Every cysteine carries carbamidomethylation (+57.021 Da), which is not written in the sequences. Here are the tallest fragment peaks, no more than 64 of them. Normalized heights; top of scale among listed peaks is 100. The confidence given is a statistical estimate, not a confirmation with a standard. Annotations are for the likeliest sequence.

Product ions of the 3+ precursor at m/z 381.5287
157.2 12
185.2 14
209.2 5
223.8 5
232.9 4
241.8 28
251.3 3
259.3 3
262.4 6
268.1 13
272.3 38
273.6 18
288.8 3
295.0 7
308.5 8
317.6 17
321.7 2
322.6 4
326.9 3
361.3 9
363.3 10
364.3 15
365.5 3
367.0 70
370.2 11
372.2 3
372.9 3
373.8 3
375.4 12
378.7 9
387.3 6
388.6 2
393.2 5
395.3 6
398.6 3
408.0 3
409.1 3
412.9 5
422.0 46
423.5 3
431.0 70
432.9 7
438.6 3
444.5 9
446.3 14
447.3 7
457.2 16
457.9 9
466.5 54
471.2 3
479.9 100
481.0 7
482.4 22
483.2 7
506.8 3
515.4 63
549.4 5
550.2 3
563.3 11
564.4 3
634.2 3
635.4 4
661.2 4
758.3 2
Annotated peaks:
* 157.2 = a2 or y1-H2O
* 185.2 = b2
* 241.8 = y4++
* 272.3 = y2
* 326.9 = y6-H3PO4++
* 387.3 = b8-H3PO4++
* 393.2 = b4
* 431.0 = y8-H3PO4++
* 444.5 = y7++
* 466.5 = y9-H3PO4++
* 479.9 = y8++
* 482.4 = y4
* 483.2 = y4 isotope
* 515.4 = y9++
* 563.3 = b6-H3PO4
* 564.4 = b6-H3PO4 isotope
* 661.2 = b6
* 758.3 = b7
Best hit: LAAHS[Phospho]TPLPR
Match probability: 0.85
Runners-up: LAAHST[Phospho]PLPR (confidence 0.10)
Positional isomers that this scan does not fully resolve.
Monoisotopic mass: 1141.5645 Da
Error: -0.2 ppm
Explained intensity: 53%

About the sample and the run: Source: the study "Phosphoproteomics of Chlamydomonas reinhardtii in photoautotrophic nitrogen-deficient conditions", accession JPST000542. Experimental condition: organism: Chlamydomonas reinhardtii; material: cells; genotype: tar1-1 mutant; medium: photoautotrophic, nitrogen-deficient, air with 5% CO2. Enzymatic digestion was performed using trypsin. Instrument | LTQ Orbitrap. Low-resolution MS/MS; allow 0.5 m/z on fragment masses.